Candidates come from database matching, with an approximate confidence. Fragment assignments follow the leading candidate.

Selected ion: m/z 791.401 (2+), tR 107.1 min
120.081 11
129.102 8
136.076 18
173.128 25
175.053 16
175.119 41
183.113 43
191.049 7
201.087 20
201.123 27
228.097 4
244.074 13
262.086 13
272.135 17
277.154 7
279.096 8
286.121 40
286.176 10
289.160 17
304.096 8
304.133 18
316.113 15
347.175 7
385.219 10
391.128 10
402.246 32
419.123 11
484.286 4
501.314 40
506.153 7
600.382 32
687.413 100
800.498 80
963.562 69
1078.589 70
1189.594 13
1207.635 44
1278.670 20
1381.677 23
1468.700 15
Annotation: [(136.076, "Y immonium"), (173.128, "a2"), (175.053, "int. CA"), (175.119, "y1"), (183.113, "b2-H2O"), (191.049, "int. SC"), (201.087, "int. AE"), (201.123, "b2"), (244.074, "int. SCA-H2O"), (262.086, "int. SCA"), (272.135, "y2-NH3"), (277.154, "int. YL"), (279.096, "int. DY"), (286.121, "b3-H2O"), (286.176, "int. SVV"), (289.160, "y2"), (304.096, "int. CAE"), (304.133, "b3"), (316.113, "int. AED"), (385.219, "y3-NH3"), (391.128, "int. SCAE"), (402.246, "y3"), (419.123, "int. CAED"), (484.286, "y4-NH3"), (501.314, "y4"), (600.382, "y5"), (687.413, "y6"), (800.498, "y7"), (963.562, "y8"), (1078.589, "y9"), (1207.635, "y10"), (1278.670, "y11"), (1381.677, "y12"), (1468.700, "y13")]
Candidate peptides:
  LSCAEDYLSVVLNR (almost certain)
Modifications: none; Theoretical neutral mass: 1580.7868 Da; Intensity explained: 95%; Neutral mass: 1580.787 Da

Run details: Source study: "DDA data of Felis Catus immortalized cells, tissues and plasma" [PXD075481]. This one is from Felis catus. The sample: material: brain tissue; health: healthy. The digest was prepared with trypsin. Instrument = Q Exactive HF; fragmentation = HCD.